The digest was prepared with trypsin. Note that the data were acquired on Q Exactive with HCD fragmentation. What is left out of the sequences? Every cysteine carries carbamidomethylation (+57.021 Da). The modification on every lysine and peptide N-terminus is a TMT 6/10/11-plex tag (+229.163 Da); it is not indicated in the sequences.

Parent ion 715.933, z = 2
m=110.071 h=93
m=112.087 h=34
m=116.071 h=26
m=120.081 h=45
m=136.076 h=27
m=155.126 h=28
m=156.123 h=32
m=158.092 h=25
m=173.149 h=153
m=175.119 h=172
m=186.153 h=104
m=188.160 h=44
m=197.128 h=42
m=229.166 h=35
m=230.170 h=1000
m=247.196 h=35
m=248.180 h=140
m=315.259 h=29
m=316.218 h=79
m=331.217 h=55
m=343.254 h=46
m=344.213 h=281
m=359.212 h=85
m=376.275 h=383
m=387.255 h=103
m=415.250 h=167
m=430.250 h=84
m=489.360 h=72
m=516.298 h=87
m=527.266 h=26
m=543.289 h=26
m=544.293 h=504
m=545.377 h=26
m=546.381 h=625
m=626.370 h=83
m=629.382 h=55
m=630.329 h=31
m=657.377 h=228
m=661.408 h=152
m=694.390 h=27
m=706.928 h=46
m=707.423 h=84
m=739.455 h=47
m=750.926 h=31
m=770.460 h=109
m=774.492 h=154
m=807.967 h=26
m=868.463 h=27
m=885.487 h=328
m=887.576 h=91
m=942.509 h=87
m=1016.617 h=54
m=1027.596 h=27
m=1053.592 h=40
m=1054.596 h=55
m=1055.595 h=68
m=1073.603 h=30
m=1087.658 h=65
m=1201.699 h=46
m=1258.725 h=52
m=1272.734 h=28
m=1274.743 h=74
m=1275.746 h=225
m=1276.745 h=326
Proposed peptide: NAEILDGLK, almost certain, 99%
Modified residues: only the fixed ones
Molecular formula: C58[13C]8H113N13[15N]2O19
Theoretical neutral mass: 1429.8546 Da
Bond coverage: 8 of 8
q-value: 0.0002
Peak identities:
- whole tag, 230.170
- y3, 546.381
- b3, 544.293
- y1, 376.275
- b6, 885.487
- b1, 344.213
- b4, 657.377
- b2, 415.250
- y5, 774.492
- y4, 661.408
- b5, 770.460
- a2, 387.255
- y6, 887.576
- b7, 942.509
- a3, 516.298
- p-17^2, 707.423
- a1, 316.218
- y2, 489.360
- b8, 1055.595
- y8, 1087.658
- a4, 629.382
- y7, 1016.617
- p-18^2, 706.928
- a8, 1027.596
- b6-17, 868.463
- b3-17, 527.266